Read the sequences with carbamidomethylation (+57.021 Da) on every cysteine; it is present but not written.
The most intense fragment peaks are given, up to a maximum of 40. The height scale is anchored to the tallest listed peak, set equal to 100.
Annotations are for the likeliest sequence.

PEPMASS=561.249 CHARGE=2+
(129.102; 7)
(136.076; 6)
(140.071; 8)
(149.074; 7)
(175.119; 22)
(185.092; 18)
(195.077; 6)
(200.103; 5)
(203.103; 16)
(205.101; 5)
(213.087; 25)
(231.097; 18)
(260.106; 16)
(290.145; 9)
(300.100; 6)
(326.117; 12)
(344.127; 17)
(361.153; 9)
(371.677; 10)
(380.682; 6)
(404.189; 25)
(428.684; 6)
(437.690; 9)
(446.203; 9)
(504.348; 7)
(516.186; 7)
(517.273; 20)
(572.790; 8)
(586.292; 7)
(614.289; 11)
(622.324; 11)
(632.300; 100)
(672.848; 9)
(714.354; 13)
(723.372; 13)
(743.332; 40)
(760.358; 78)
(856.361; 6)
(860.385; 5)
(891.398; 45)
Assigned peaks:
m/z 175.12: y(1)
m/z 290.15: y(2)
m/z 404.19: y(3)
m/z 517.27: y(4)
m/z 632.30: y(5)
m/z 760.36: y(6)
m/z 380.68: y(6)++
m/z 891.40: y(7)
m/z 446.20: y(7)++
m/z 231.10: b(2)
m/z 614.29: y(5)-H2O
m/z 743.33: y(6)-NH3
m/z 371.68: y(6)-H2O++
m/z 437.69: y(7)-NH3++
m/z 213.09: b(2)-H2O
m/z 344.13: b(3)-H2O
m/z 203.10: a(2)
m/z 260.11: internal MQ
m/z 361.15: internal TMQ
Sequence: ETMQS(+27.99)LNDR
Probability: 0.90
Modified residues: formylation on S5
Calculated monoisotopic mass: 1120.4819 Da
Intensity explained: 74%
Backbone bonds with an ion: 7 of 8
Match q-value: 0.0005
Residues the ladder does not order: E1-T2

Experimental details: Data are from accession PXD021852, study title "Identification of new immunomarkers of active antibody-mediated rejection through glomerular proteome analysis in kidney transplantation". Biological source: Homo sapiens. Recorded for this sample: material: laser-microdissected glomeruli from FFPE kidney allograft biopsy. Digestion enzyme: trypsin. The spectra were recorded on Orbitrap Fusion Lumos.